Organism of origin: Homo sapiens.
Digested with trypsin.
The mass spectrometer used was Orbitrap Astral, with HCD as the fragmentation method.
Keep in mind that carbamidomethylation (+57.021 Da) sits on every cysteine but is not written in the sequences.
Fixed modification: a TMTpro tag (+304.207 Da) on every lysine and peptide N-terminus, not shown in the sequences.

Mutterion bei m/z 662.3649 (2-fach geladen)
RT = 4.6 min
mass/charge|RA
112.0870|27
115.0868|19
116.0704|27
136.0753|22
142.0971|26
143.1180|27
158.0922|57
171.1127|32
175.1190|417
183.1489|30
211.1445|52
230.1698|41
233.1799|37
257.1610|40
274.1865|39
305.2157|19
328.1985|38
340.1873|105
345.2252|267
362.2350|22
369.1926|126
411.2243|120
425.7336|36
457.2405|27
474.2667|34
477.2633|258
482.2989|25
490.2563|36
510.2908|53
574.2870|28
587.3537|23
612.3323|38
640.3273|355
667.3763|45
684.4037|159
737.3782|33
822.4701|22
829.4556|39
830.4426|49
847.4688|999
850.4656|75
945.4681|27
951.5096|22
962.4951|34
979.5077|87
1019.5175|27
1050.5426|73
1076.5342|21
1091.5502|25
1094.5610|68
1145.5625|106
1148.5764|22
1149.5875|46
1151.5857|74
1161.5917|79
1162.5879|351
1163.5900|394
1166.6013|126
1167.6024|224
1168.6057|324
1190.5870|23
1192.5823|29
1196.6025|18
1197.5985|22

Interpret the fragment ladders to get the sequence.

The precursor has m/z 662.3649 and charge 2+, which gives a neutral mass of 1322.715 Da.

Take water plus a proton (19.018) as the start and read the y series from the C-terminus:
y1 175.1190: +156.1012 = R
y2 274.1865: +99.0675 = V
y3 345.2252: +71.0387 = A
y4 474.2667: +129.0415 = E
y5 587.3537: +113.0870 = L/I
y6 684.4037: +97.0500 = P
y7 847.4688: +163.0651 = Y
y8 962.4951: +115.0263 = D
Subtract the last y ion from the whole peptide (MH+): 361.23 = G with the terminal +304.21

Reading the b ions from the N-terminus, with a proton (1.007) as the start:
b1 362.2350: +361.2277 = G with the terminal +304.21
b2 477.2633: +115.0283 = D
b3 640.3273: +163.0640 = Y
b4 737.3782: +97.0509 = P
b5 850.4656: +113.0874 = L/I
b6 979.5077: +129.0421 = E
b7 1050.5426: +71.0349 = A
The whole peptide (MH+ - H2O) lies 255.17 above the last b ion, matching a gap that fits R + V (order open)

Peptide matched to the spectrum: GDYPLEAVR, computed mass 1322.716 Da. The masses do not tell L from I, so that choice is not read from the ladders.

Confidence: near certain, 99%
Annotation:
y7	847.4688
y1	175.1190
b3	640.3273
y3	345.2252
b2	477.2633
y6	684.4037
int. PLEA	411.2243
int. PLE	340.1873
b6	979.5077
b5	850.4656
b7	1050.5426
y1-NH3	158.0922
int. PLEAV	510.2908
int. PL	211.1445
y7-NH3	830.4426
y6-NH3	667.3763
y2-NH3	257.1610
y7-H2O	829.4556
y2	274.1865
a3	612.3323
y3-NH3	328.1985
y4	474.2667
y8	962.4951
b4	737.3782
int. AV	171.1127
int. PL-CO	183.1489
y4-NH3	457.2405
Imm-R-NH3	112.0870
int. AV-CO	143.1180
y8-NH3	945.4681
y5	587.3537
a5	822.4701
Imm-Y	136.0753
b1	362.2350
a6	951.5096
whole tag	305.2157